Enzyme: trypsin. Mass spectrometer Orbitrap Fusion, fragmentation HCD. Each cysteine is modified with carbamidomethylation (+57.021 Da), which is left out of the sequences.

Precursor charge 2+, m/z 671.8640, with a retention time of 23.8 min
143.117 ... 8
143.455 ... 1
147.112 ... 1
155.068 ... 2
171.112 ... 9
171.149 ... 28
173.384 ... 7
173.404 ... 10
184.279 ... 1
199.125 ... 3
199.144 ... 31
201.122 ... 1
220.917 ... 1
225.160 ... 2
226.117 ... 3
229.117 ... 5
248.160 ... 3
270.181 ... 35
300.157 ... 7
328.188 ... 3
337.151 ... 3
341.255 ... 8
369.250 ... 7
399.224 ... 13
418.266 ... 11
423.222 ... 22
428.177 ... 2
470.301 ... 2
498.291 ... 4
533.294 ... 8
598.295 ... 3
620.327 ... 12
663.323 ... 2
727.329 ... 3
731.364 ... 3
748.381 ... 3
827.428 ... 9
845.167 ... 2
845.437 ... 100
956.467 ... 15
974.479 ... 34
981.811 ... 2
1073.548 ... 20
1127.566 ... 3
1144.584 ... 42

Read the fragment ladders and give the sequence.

The 2+ precursor ion, m/z 671.8640, has neutral mass 1341.713 Da.

The y series goes from the C-terminus, and its starting value is water plus a proton (19.018):
y1 147.112: +128.094 = K
y2 248.160: +101.048 = T
y4 418.266: +170.106 = possibly A + V, or G + L/I
y5 533.294: +115.028 = perhaps D
y6 620.327: +87.033 = S
y7 748.381: +128.054 = Q
y8 845.437: +97.056 = P
y9 974.479: +129.042 = E
y10 1073.548: +99.069 = V
y11 1144.584: +71.036 = A
MH+ minus the last y ion: 198.14 = perhaps V + V

b-ion series, N-terminus onward, starting at 1.007 (a proton):
b2 199.144: +198.137 = perhaps V + V
b3 270.181: +71.037 = A
b4 369.250: +99.069 = V
b5 498.291: +129.041 = E

Together the steps give <gap 198.137>AVEPQS<gap 115.028><gap 170.106>TK, with each open stretch written as its mass.

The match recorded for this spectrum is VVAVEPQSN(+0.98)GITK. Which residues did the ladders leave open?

198.137 Da is VV, whose residues add up to 198.137.
115.028 Da is N(+0.98), whose residues add up to 115.027.
170.106 Da is GI, whose residues add up to 170.106.
Calculated mass 1341.714 Da; observed 1341.713 Da.

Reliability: almost certain, 99%
Peak annotations: 147.112 -> y1, 248.160 -> y2, 418.266 -> y4, 533.294 -> y5, 620.327 -> y6, 748.381 -> y7, 845.437 -> y8, 423.222 -> y8++, 974.479 -> y9, 1073.548 -> y10, 1144.584 -> y11, 199.144 -> b2, 270.181 -> b3, 369.250 -> b4, 498.291 -> b5, 731.364 -> y7-NH3, 827.428 -> y8-H2O, 956.467 -> y9-H2O, 1127.566 -> y11-NH3, 171.149 -> a2, 341.255 -> a4, 470.301 -> a5, 143.117 -> internal-VA-CO, 171.112 -> internal-VA, 201.122 -> internal-VE-CO, 226.117 -> internal-PQ, 229.117 -> internal-VE, 300.157 -> internal-AVE, 399.224 -> internal-VAVE, 428.177 -> internal-PQSN(+0.98)